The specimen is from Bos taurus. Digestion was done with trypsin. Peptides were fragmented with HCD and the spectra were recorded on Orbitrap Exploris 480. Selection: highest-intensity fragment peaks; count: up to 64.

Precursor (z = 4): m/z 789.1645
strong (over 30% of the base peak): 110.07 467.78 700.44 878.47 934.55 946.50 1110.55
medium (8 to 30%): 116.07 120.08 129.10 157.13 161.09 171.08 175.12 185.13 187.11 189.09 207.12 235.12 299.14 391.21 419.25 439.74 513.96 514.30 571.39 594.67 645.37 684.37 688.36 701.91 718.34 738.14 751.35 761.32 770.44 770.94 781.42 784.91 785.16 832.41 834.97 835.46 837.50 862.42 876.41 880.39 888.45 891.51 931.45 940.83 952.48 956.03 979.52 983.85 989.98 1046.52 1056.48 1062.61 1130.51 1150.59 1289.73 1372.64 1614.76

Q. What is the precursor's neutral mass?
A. That works out to 3152.629 Da: (m/z − 1.00728) × 4.

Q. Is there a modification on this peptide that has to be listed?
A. No, none to report.

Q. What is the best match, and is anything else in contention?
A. STQPGREEGTSLELEHLNLQPHEGLLLR
Probability: 99%
Other contenders: none close

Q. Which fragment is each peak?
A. [(175.12, "y1"), (571.39, "y5"), (700.44, "y6"), (837.50, "y7"), (419.25, "y7 2+"), (934.55, "y8"), (467.78, "y8 2+"), (1062.61, "y9"), (1289.73, "y11"), (645.37, "y11 2+"), (701.91, "y12 2+"), (770.44, "y13 2+"), (513.96, "y13 3+"), (834.97, "y14 2+"), (891.51, "y15 2+"), (594.67, "y15 3+"), (956.03, "y16 2+"), (946.50, "y25 3+"), (189.09, "b2"), (1130.51, "b11"), (1372.64, "b13"), (1614.76, "b15"), (876.41, "b16 2+"), (989.98, "b18 2+"), (1046.52, "b19 2+"), (1110.55, "b20 2+"), (171.08, "b2-H2O"), (299.14, "b3-H2O"), (161.09, "a2"), (784.91, "p-NH3 4+"), (207.12, "int PH-CO"), (235.12, "int PH"), (110.07, "imm(H)"), (514.30, "y13 3+ 13C"), (770.94, "y13 2+ 13C"), (785.16, "p-NH3 4+ 13C"), (835.46, "y14 2+ 13C")]

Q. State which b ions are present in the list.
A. b2, b11, b13, b15, b16, b18, b19 and b20.